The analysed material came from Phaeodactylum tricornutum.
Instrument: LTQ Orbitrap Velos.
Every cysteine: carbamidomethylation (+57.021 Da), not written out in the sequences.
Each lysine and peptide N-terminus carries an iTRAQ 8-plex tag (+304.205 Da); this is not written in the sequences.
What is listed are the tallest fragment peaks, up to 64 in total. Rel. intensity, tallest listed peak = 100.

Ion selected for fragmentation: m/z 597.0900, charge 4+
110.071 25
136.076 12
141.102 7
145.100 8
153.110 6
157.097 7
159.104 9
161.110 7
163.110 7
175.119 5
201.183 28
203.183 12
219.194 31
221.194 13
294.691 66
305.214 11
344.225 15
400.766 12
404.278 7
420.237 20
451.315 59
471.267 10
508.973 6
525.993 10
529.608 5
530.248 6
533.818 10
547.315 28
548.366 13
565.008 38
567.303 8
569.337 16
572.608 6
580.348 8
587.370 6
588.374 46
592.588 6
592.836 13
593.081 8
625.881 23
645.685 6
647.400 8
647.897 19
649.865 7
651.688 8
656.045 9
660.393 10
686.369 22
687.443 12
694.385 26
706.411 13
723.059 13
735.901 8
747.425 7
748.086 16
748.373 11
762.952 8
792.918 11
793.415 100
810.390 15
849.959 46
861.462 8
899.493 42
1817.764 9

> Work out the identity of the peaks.
y1 +K: 451.315
y2 +H: 588.374
y2^2: 294.691
y3 +V: 687.443
y3^2: 344.225
y4^2 +I: 400.766
y8^3: 525.993
y11^3 +FQD: 656.045
b1 +D: 420.237
b2 +F: 567.303
b4 +QD: 810.390
b6^2 +EK: 686.369
b7^2 +V: 735.901
b8^2 +D: 793.415
b9^2 +I: 849.959
b10^2 +V: 899.493
b11^3 +H: 645.685
precursor-18^4: 592.588
precursor-17^4: 592.836
internal-KVD: 647.400
immonium H: 110.071
whole tag: 305.214
precursor-17^4 isotope: 593.081

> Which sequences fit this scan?
DFQDEKVDIVHK
Posterior probability: 99%
Next best: none found

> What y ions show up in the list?
y1, y2, y3, y4, y8 and y11.

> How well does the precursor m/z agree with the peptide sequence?
The theoretical value, m/z 597.0940, yields a relative error of -6.7 ppm.